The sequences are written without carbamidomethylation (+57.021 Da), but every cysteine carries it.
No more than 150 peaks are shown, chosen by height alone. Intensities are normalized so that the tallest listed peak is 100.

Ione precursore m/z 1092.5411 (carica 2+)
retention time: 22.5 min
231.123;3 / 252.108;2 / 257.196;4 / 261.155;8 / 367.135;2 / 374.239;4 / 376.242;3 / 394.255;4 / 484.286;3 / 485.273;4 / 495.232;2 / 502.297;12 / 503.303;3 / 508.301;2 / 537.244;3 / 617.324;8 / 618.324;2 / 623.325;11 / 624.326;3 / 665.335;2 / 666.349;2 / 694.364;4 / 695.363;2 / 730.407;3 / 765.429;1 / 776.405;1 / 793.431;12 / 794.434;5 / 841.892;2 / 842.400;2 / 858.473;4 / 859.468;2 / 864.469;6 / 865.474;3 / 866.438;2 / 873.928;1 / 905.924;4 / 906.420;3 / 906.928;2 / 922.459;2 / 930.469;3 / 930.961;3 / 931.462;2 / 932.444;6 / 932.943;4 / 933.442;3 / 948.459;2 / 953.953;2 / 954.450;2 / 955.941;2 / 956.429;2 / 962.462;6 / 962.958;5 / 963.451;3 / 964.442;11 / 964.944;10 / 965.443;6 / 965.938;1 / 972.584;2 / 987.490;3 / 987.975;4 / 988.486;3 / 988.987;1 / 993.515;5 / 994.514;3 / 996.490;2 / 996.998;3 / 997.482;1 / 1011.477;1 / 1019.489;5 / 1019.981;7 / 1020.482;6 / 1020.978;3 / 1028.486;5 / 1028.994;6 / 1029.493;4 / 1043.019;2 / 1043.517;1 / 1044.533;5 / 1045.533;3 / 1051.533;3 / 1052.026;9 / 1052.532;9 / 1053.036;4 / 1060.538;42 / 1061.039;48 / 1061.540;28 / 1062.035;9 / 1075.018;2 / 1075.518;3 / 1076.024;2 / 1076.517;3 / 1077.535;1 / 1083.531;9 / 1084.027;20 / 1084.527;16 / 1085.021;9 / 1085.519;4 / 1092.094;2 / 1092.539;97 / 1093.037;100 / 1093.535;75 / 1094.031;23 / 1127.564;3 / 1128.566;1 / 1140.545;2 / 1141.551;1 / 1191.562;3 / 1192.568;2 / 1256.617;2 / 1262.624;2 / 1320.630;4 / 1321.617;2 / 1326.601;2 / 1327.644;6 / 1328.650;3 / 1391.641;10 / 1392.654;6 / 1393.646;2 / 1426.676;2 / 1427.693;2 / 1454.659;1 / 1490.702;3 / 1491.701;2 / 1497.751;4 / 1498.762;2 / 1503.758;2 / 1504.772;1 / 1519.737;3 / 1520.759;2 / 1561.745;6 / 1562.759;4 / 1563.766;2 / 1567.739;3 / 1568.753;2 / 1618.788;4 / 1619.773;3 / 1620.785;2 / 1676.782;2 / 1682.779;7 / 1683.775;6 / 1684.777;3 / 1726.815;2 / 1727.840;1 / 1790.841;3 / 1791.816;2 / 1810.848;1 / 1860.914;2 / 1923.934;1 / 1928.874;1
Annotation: 261.155 (y(2)), 374.239 (y(3)), 502.297 (y(4)), 617.324 (y(5)), 730.407 (y(6)), 858.473 (y(7)), 1044.533 (y(9)), 1191.562 (y(10)), 1320.630 (y(11)), 1391.641 (y(12)), 1490.702 (y(13)), 1561.745 (y(14)), 1676.782 (y(15)), 1790.841 (y(16)), 964.442 (y(17)++), 1028.486 (y(18)++), 257.196 (b(2)), 394.255 (b(3)), 508.301 (b(4)), 623.325 (b(5)), 694.364 (b(6)), 793.431 (b(7)), 864.469 (b(8)), 993.515 (b(9)), 1140.545 (b(10)), 1326.601 (b(12)), 1454.659 (b(13)), 1567.739 (b(14)), 1682.779 (b(15)), 841.892 (b(15)++), 1810.848 (b(16)), 905.924 (b(16)++), 1923.934 (b(17)), 962.462 (b(17)++), 1019.489 (b(18)++), 484.286 (y(4)-H2O), 485.273 (y(4)-NH3), 1127.564 (y(10)-CH4SO), 1256.617 (y(11)-CH4SO), 1327.644 (y(12)-CH4SO), 1497.751 (y(14)-CH4SO), 1726.815 (y(16)-CH4SO), 932.444 (y(17)-CH4SO++), 955.941 (y(17)-NH3++), 996.490 (y(18)-CH4SO++), 376.242 (b(3)-H2O), 776.405 (b(7)-NH3), 1503.758 (b(14)-CH4SO), 1618.788 (b(15)-CH4SO), 953.953 (b(17)-NH3++), 1426.676 (a(13)), 1060.538 (parent-CH4SO++), 1083.531 (parent-H2O++), 1084.027 (parent-NH3++), 1092.539 (parent++), 252.108 (internal HN), 367.135 (internal HND), 495.232 (internal KHND), 503.303 (y(4) isotope), 618.324 (y(5) isotope), 624.326 (b(5) isotope), 695.363 (b(6) isotope), 794.434 (b(7) isotope), 842.400 (b(15)++ isotope), 865.474 (b(8) isotope), 906.420 (b(16)++ isotope), 906.928 (b(16)++ 2nd isotope), 932.943 (y(17)-CH4SO++ isotope), 933.442 (y(17)-CH4SO++ 2nd isotope), 954.450 (b(17)-NH3++ isotope), 962.958 (b(17)++ isotope), 963.451 (b(17)++ 2nd isotope), 964.944 (y(17)++ isotope), 965.443 (y(17)++ 2nd isotope), 965.938 (y(17)++ 3rd isotope), 994.514 (b(9) isotope), 996.998 (y(18)-CH4SO++ isotope), 1028.994 (y(18)++ isotope), 1029.493 (y(18)++ 2nd isotope), 1045.533 (y(9) isotope), 1061.039 (parent-CH4SO++ isotope), 1061.540 (parent-CH4SO++ 2nd isotope), 1062.035 (parent-CH4SO++ 3rd isotope), 1084.527 (parent-NH3++ isotope), 1085.021 (parent-NH3++ 2nd isotope), 1085.519 (parent-NH3++ 3rd isotope), 1093.037 (parent++ isotope), 1093.535 (parent++ 2nd isotope), 1094.031 (parent++ 3rd isotope), 1128.566 (y(10)-CH4SO isotope), 1141.551 (b(10) isotope), 1192.568 (y(10) isotope), 1328.650 (y(12)-CH4SO isotope), 1392.654 (y(12) isotope), 1393.646 (y(12) 2nd isotope), 1491.701 (y(13) isotope), 1498.762 (y(14)-CH4SO isotope), 1504.772 (b(14)-CH4SO isotope), 1562.759 (y(14) isotope), 1563.766 (y(14) 2nd isotope), 1568.753 (b(14) isotope), 1683.775 (b(15) isotope), 1684.777 (b(15) 2nd isotope)
Proposed sequence: KKHNDAVAEM[Oxidation]GEQIDQLNK
Posterior probability: 0.99
PTMs: oxidation on M10
Chemical formula: C90H150N28O33S
Calculated monoisotopic mass: 2183.0641 Da
Mass error: +1.6 ppm
Intensity explained: 87%
Cleavages seen: 17 of 18
Order not fixed by the main ion series: G11-E12

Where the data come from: The sample analysed here came from Nasonia vitripennis. Digestion protease: trypsin. The instrument used was Q Exactive HF.